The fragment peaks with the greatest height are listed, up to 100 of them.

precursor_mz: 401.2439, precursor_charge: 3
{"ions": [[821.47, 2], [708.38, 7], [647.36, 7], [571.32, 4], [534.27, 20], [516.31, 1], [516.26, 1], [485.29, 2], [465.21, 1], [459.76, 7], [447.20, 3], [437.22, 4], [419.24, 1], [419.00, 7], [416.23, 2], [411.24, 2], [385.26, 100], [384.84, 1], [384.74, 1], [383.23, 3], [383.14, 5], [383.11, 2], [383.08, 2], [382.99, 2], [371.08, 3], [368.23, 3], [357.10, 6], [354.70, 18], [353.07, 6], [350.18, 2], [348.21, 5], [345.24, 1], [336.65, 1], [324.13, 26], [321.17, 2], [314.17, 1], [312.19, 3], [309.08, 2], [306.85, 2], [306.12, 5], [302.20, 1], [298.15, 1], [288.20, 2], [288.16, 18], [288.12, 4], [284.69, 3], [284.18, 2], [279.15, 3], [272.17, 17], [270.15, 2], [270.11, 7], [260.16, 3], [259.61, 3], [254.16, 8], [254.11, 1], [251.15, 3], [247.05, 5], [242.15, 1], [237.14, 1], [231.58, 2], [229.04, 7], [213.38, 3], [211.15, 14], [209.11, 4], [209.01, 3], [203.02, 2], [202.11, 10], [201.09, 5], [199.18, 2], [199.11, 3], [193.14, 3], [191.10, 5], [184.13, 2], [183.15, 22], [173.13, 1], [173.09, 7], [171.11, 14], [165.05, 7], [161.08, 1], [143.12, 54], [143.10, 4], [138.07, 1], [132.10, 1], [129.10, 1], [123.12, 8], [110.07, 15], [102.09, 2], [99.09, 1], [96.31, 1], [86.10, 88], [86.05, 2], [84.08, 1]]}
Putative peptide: GLIPIHADPRL, probability 0.99
Modified residues: none
Calculated mass: 1200.6979 Da
Precursor mass error: +10.0 ppm
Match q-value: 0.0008
Species: Homo sapiens
Measured neutral mass: 1200.710 Da
Residues whose order the peaks leave open: G1-L2, A7-D8
Peak annotations:
imm(L/I): 86.10
imm(H): 110.07
y(1): 132.10
a(2): 143.12
b(2): 171.11
int(IP-CO): 183.15
int(HA): 209.11
int(IP): 211.15
int(IH): 251.15
int(PR): 254.16
y(2): 288.20
y(8)(3+): 306.85
int(HAD): 324.13
int(PIH): 348.21
y(6)(2+): 354.70
y(3)-NH3: 368.23
y(3): 385.26
y(7)(2+): 411.24
int(PIHA): 419.24
int(IHAD): 437.22
y(8)(2+): 459.76
y(9)(2+): 516.31
int(PIHAD): 534.27
y(5): 571.32
y(6): 708.38
y(7): 821.47

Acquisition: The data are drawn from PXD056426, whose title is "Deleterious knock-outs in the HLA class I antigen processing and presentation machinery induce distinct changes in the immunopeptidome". The sample is from Homo sapiens. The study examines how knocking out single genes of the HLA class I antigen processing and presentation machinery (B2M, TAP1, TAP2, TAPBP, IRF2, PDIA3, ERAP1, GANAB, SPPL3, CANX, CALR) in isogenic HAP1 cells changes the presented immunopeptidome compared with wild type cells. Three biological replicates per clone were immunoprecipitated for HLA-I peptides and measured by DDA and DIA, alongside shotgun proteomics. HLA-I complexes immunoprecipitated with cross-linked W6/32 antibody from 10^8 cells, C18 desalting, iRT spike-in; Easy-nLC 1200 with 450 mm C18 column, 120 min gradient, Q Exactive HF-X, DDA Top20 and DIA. Recorded for this sample: strain: HAP1; material: cultured cells; extract: HLA class I immunopeptides (W6/32 immunoprecipitation). Sample preparation did not include digestion with a protease. Frag. method: HCD.